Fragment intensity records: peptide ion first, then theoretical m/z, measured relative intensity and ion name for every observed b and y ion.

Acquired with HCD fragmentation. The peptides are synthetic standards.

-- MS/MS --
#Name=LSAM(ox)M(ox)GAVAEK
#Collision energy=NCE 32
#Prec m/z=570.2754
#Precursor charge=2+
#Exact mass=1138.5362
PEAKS
147.113(48) "y1"
201.123(44) "b2"
272.160(10) "b3"
276.155(35) "y2"
347.193(84) "y3"
361.181(4) "y7²⁺"
419.196(12) "b4"
434.699(89) "y8²⁺"
446.261(34) "y4"
470.217(67) "y9²⁺"
513.733(46) "y10²⁺"
517.298(14) "y5"
566.231(1) "b5"
574.320(95) "y6"
694.290(10) "b7"
721.355(100) "y7"
793.358(9) "b8"
864.395(4) "b9"
868.390(50) "y8"
939.427(46) "y9"
993.438(1) "b10"
1026.459(47) "y10"

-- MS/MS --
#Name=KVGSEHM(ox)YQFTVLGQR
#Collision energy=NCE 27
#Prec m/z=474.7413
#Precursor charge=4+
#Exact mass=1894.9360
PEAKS
175.119(6) "y1"
228.171(1) "b2"
237.145(14) "y4²⁺"
286.679(3) "y5²⁺"
303.178(5) "y2"
319.666(1) "b6²⁺"
359.499(3) "b9³⁺"
360.199(83) "y3"
393.184(5) "b7²⁺"
442.205(10) "b11³⁺"
473.283(100) "y4"
475.227(5) "b12³⁺"
501.267(1) "b5"
538.745(49) "b9²⁺"
572.352(35) "y5"
612.279(30) "b10²⁺"
638.326(3) "b6"
662.803(26) "b11²⁺"
673.399(6) "y6"
698.346(2) "y11²⁺"
712.337(9) "b12²⁺"
785.361(1) "b7"
948.424(2) "b8"

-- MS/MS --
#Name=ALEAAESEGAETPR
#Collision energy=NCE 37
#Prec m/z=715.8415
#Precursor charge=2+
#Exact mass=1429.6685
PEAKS
175.119(12) "y1"
185.128(100) "b2"
272.172(38) "y2"
314.171(56) "b3"
373.219(36) "y3"
380.185(1) "y7²⁺"
385.208(18) "b4"
456.245(6) "b5"
502.262(14) "y4"
573.299(12) "y5"
630.321(79) "y6"
759.363(33) "y7"
846.395(97) "y8"
975.438(77) "y9"
1046.475(70) "y10"
1117.512(54) "y11"
1246.555(26) "y12"

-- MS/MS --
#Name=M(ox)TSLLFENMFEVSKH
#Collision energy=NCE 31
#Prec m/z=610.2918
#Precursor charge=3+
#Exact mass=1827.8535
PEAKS
156.077(100) "y1"
249.090(28) "b2"
336.122(4) "b3"
371.204(16) "y3"
439.215(4) "y7²⁺"
449.206(7) "b4"
470.272(16) "y4"
496.237(8) "y8²⁺"
560.758(10) "y9²⁺"
562.291(12) "b5"
599.315(26) "y5"
634.292(47) "y10²⁺"
690.834(29) "y11²⁺"
709.359(5) "b6"
746.383(39) "y6"
747.376(24) "y12²⁺"
790.893(21) "y13²⁺"
877.424(10) "y7"
952.444(5) "b8"
991.467(14) "y8"
1120.509(8) "y9"
1267.578(8) "y10"

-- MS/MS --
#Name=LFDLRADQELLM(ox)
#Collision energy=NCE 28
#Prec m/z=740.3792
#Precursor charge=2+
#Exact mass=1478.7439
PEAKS
166.053(100) "y1"
261.160(5) "b2"
279.137(81) "y2"
376.187(5) "b3"
392.221(10) "y3"
480.251(2) "b8²⁺"
521.264(3) "y4"
544.772(26) "b9²⁺"
601.314(13) "b10²⁺"
645.372(4) "b5"
649.323(1) "y5"
657.856(2) "b11²⁺"
716.409(2) "b6"
831.436(7) "b7"
959.495(6) "b8"
991.488(2) "y8"
1088.537(31) "b9"
1104.572(1) "y9"
1201.621(49) "b10"
1219.599(5) "y10"
1314.705(37) "b11"

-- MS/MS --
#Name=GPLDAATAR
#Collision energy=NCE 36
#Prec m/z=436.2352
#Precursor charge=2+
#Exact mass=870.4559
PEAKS
155.081(100) "b2"
175.119(35) "y1"
246.156(6) "y2"
268.166(5) "b3"
347.204(9) "y3"
383.193(6) "b4"
407.725(2) "y8²⁺"
418.241(26) "y4"
454.230(4) "b5"
489.278(91) "y5"
604.305(100) "y6"
717.389(53) "y7"

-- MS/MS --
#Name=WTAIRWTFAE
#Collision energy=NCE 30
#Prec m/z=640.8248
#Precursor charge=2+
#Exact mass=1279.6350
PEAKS
148.060(55) "y1"
219.098(58) "y2"
288.134(25) "b2"
359.171(5) "b3"
366.166(9) "y3"
458.245(4) "b7²⁺"
531.780(3) "b8²⁺"
567.298(3) "b9²⁺"
628.357(12) "b5"
809.394(24) "y6"
814.436(7) "b6"
915.484(26) "b7"
922.478(23) "y7"
993.515(100) "y8"
1062.552(30) "b8"
1094.563(45) "y9"
1133.589(22) "b9"

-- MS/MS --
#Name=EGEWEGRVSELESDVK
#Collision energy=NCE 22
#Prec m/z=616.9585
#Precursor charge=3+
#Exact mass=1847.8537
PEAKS
147.113(4) "y1"
187.071(2) "b2"
246.181(9) "y2"
345.687(5) "y6²⁺"
448.240(6) "y4"
453.724(4) "y8²⁺"
577.283(16) "y5"
580.254(2) "b10²⁺"
581.309(3) "y10²⁺"
609.820(100) "y11²⁺"
631.236(2) "b5"
674.341(61) "y12²⁺"
690.367(15) "y6"
767.381(37) "y13²⁺"
802.347(3) "b14²⁺"
819.409(10) "y7"
831.902(10) "y14²⁺"
860.413(6) "y15²⁺"
906.441(9) "y8"
1005.510(2) "y9"

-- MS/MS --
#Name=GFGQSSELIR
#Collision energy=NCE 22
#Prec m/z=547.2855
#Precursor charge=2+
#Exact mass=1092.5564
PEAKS
175.119(29) "y1"
205.097(76) "b2"
262.119(18) "b3"
288.203(18) "y2"
390.177(32) "b4"
401.287(12) "y3"
416.730(18) "y7²⁺"
445.241(44) "y8²⁺"
477.209(15) "b5"
518.775(15) "y9²⁺"
530.330(12) "y4"
617.362(38) "y5"
704.394(100) "y6"
806.368(3) "b8"
832.452(12) "y7"
889.474(71) "y8"
919.452(6) "b9"

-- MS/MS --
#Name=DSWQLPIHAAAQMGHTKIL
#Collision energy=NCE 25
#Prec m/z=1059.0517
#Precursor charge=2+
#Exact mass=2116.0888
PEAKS
517.204(30) "b4"
630.288(20) "b5"
744.411(20) "y14²⁺"
800.953(20) "y15²⁺"
936.962(50) "b17²⁺"
958.022(10) "y17²⁺"
993.504(100) "b18²⁺"
1001.538(30) "y18²⁺"
1487.815(10) "y14"